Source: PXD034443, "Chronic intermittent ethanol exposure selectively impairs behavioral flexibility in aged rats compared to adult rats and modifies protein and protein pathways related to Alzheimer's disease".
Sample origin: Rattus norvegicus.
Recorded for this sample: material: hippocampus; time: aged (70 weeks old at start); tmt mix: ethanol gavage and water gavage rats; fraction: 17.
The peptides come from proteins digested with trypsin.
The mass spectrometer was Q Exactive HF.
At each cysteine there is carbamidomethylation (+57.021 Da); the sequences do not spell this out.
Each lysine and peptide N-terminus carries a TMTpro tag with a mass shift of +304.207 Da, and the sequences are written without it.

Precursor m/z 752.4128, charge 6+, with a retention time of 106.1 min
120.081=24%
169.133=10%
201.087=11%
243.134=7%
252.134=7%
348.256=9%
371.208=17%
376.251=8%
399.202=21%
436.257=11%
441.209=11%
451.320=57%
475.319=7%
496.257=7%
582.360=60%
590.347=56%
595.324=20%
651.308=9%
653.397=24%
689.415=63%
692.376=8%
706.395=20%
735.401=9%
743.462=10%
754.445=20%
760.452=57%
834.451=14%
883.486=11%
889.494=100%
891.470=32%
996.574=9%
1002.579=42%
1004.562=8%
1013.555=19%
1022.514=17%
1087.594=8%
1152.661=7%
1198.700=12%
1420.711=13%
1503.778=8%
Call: AVDVAELPVPPGFPPIQGLESAEPSQQSLVGVLETAMK
Confidence: strong, 90%
Runners-up: none found
Modified residues: only the fixed ones
Calculated monoisotopic mass: 4508.4373 Da
Precursor error: -0.9 ppm
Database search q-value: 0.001
Source protein: Coiled-coil and C2 domain-containing protein 1A (Cc2d1a, Q66HA5)
Location: 389-426
Protein's organism: Rattus norvegicus
Observed mass: 4508.433 Da
Annotation:
120.081 F immonium
201.087 AE internal
243.134 EL internal
252.134 PPG internal
348.256 a1+
376.251 b1+
399.202 PPGF internal
436.257 PPIQ internal
441.209 PSQQ internal
451.320 y1+
475.319 b2+
496.257 PPGFP internal
582.360 y2+
590.347 b3+
595.324 PVPPGF internal
653.397 y3+
689.415 b4+
754.445 y4+
760.452 b5+
883.486 y5+
889.494 b6+
996.574 y6+
1002.579 b7+
1152.661 y8+
1198.700 b9+